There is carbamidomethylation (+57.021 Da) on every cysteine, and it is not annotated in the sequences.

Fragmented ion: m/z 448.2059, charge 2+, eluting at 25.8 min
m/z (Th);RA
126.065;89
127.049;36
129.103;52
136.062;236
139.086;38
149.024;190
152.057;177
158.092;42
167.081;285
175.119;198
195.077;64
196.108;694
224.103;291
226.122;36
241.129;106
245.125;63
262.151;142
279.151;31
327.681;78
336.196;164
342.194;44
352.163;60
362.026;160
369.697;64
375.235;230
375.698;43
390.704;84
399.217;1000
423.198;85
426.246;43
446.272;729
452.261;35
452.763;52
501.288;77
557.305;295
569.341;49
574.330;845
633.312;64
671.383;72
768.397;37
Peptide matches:
* GS[Phospho]PQAISR (confidence 99%)
Mods: phosphorylation on S2
Mass error: +1.3 ppm
Cleavages seen: 6 of 7
Protein: Protein ELYS (AHCTF1, Q8WYP5)
Location: 1159-1166
Precursor neutral mass: 894.397 Da
Explained peaks:
prec-98^2+	399.217
y5	574.330
y4	446.272
y5-17	557.305
b3-98	224.103
y3	375.235
y1	175.119
y6^2+	336.196
y2	262.151
b5-98	423.198
y6-17^2+	327.681
y6	671.383
y2-17	245.125
b4-98	352.163
y1-17	158.092
b2-98	127.049

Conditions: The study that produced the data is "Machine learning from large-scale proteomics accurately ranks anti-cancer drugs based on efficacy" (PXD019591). The origin of the sample is Homo sapiens. Sample conditions: material: cancer cell line. Proteins were cut into peptides with trypsin. Tandem mass spectra were obtained on Q Exactive Plus.